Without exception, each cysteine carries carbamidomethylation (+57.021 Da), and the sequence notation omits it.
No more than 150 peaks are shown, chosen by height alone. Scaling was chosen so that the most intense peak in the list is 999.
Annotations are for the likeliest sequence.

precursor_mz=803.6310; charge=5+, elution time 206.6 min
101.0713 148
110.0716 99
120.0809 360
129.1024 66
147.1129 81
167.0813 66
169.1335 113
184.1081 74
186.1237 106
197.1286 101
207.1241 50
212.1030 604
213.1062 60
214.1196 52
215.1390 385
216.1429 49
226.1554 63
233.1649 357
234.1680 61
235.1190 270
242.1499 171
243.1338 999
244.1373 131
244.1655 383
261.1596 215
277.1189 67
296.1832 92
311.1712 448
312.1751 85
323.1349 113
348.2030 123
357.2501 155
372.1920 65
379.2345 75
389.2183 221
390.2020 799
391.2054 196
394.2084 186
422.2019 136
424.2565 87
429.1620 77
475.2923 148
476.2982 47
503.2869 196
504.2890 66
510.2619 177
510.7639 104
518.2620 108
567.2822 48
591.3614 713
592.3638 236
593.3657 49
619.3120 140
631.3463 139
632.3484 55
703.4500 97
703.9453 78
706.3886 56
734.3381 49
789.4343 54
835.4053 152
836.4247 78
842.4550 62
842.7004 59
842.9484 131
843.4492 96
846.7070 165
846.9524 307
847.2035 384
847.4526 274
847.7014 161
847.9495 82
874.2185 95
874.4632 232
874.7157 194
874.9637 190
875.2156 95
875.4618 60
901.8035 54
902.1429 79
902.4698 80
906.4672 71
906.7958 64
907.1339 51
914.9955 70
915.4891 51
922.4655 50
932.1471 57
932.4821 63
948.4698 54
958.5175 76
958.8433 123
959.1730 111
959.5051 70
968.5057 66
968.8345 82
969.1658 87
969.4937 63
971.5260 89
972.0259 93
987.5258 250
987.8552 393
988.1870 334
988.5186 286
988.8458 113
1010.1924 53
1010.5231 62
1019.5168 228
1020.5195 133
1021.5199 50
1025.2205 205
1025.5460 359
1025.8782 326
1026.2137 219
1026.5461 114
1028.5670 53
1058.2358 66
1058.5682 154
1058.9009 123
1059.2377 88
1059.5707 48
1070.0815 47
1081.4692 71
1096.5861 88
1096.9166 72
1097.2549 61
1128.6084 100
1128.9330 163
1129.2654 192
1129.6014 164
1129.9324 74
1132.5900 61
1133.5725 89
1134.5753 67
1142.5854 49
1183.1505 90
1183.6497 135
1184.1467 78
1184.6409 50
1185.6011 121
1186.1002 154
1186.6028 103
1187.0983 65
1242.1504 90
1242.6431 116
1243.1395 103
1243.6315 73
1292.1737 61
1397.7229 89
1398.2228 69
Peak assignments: 147.1129 -> y(1)+ | 244.1655 -> y(2)+ | 357.2501 -> y(3)+ | 591.3614 -> y(5)+ | 296.1832 -> y(5)++ | 706.3886 -> y(6)+ | 922.4655 -> y(8)+ | 1019.5168 -> y(9)+ | 510.2619 -> y(9)++ | 1133.5725 -> y(10)+ | 567.2822 -> y(10)++ | 914.9955 -> y(16)++ | 901.8035 -> y(23)+++ | 958.5175 -> y(25)+++ | 987.5258 -> y(26)+++ | 1025.2205 -> y(27)+++ | 1058.2358 -> y(28)+++ | 1128.6084 -> y(30)+++ | 243.1338 -> b(2)+ | 390.2020 -> b(3)+ | 503.2869 -> b(4)+ | 631.3463 -> b(5)+ | 129.1024 -> y(1)-H2O+ | 226.1554 -> y(2)-H2O+ | 476.2982 -> y(4)-H2O+ | 906.4672 -> y(16)-NH3++ | 372.1920 -> b(3)-H2O+ | 215.1390 -> a(2)+ | 475.2923 -> a(4)+ | 184.1081 -> internal PN-CO | 186.1237 -> internal NV-CO | 207.1241 -> internal PH-CO | 212.1030 -> internal PN | 214.1196 -> internal NV | 233.1649 -> internal FI-CO | 235.1190 -> internal PH | 242.1499 -> internal IQ | 261.1596 -> internal FI | 277.1189 -> internal EF | 311.1712 -> internal PNV | 348.2030 -> internal PHL | 389.2183 -> internal FIQ | 424.2565 -> internal PNVI | 429.1620 -> internal PSED | 518.2620 -> internal EFIQ | 101.0713 -> immonium Q | 110.0716 -> immonium H | 120.0809 -> immonium F | 213.1062 -> internal PN M+1 | 216.1429 -> a(2)+ M+1 | 234.1680 -> internal FI-CO M+1 | 244.1373 -> b(2)+ M+1 | 312.1751 -> internal PNV M+1 | 391.2054 -> b(3)+ M+1 | 504.2890 -> b(4)+ M+1 | 510.7639 -> y(9)++ M+1 | 592.3638 -> y(5)+ M+1 | 593.3657 -> y(5)+ M+2 | 632.3484 -> b(5)+ M+1 | 902.1429 -> y(23)+++ M+1 | 902.4698 -> y(23)+++ M+2 | 915.4891 -> y(16)++ M+1 | 958.8433 -> y(25)+++ M+1 | 959.1730 -> y(25)+++ M+2 | 959.5051 -> y(25)+++ M+3 | 987.8552 -> y(26)+++ M+1 | 988.1870 -> y(26)+++ M+2 | 988.5186 -> y(26)+++ M+3 | 1020.5195 -> y(9)+ M+1 | 1021.5199 -> y(9)+ M+2 | 1025.5460 -> y(27)+++ M+1 | 1025.8782 -> y(27)+++ M+2 | 1026.2137 -> y(27)+++ M+3 | 1058.5682 -> y(28)+++ M+1 | 1058.9009 -> y(28)+++ M+2 | 1059.2377 -> y(28)+++ M+3 | 1128.9330 -> y(30)+++ M+1 | 1129.2654 -> y(30)+++ M+2 | 1129.6014 -> y(30)+++ M+3 | 1134.5753 -> y(10)+ M+1
Sequence: LEFIQPNVISGIPIYRVMDRQGQIINPSEDPHLPK [99%]
Molecular formula: C181H289N49O52S | Calculated mass: 4013.1197 Da | Explained intensity: 66% | Backbone bonds with an ion: 18 of 34 | Protein: 2-oxoisovalerate dehydrogenase subunit alpha, mitochondrial (BCKDHA, P12694) | Residues: 65-99 | Taxon: Homo sapiens | Stretches of unproven order: L1-E2, P6-N7, G11-I12, P13-D19, R20-I25, S28-E29, P31-H32

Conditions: The specimen is from Homo sapiens. Sample details: method: Q Exactive, LC-MS/MS. Proteins were digested with trypsin. The experiment used HCD for fragmentation.